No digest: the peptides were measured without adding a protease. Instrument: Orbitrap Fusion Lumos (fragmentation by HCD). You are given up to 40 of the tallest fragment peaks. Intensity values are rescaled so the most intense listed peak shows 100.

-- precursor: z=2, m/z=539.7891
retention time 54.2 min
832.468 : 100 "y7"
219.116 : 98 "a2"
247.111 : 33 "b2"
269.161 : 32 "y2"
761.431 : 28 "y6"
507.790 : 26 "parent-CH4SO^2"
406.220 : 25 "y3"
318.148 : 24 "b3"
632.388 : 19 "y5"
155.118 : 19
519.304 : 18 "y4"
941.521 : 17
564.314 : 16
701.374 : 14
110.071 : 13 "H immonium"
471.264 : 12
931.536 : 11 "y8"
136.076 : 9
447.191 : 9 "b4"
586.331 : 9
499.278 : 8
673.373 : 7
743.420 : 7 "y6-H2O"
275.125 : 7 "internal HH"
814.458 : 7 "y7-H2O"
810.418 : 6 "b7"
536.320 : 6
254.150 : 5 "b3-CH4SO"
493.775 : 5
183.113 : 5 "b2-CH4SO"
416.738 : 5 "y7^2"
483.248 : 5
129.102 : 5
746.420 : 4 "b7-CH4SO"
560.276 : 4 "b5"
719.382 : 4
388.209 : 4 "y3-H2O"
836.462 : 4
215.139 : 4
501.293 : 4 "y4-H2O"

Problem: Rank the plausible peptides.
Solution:
* M(+15.99)VAEILHHL [0.99]

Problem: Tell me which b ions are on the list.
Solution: b2, b3, b4, b5 and b7.

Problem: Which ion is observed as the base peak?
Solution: m/z: 832.468 | Ion: y7 | Description: the last 7 residues (AEILHHL), charge 1+

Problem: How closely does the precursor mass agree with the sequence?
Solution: The calculated value is m/z 539.7893, and the resulting error is -0.4 ppm.